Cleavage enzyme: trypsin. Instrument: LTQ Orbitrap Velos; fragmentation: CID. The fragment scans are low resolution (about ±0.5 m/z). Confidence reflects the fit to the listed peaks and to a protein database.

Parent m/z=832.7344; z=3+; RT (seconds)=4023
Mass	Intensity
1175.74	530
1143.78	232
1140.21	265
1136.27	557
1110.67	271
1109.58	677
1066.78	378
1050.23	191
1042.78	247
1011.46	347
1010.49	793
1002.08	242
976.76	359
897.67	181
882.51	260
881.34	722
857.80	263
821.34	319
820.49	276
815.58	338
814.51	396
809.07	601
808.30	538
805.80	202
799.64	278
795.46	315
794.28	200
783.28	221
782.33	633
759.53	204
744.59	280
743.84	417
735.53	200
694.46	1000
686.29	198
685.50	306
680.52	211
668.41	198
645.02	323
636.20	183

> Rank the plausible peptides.
VPESLKDFNEEVVEVNC(+71.04)EFAK (confident)

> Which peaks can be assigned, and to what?
668.41 y5, 782.33 y6, 881.34 y7, 1010.49 y8, 1109.58 y9, 1042.78 y17^2, 645.02 b11^2, 694.46 b12^2, 743.84 b13^2, 808.30 b14^2, 857.80 b15^2, 1002.08 b17^2, 1066.78 b18^2, 1140.21 b19^2, 1175.74 b20^2, 783.28 y6 13C, 882.51 y7 13C, 1011.46 y8 13C, 1110.67 y9 13C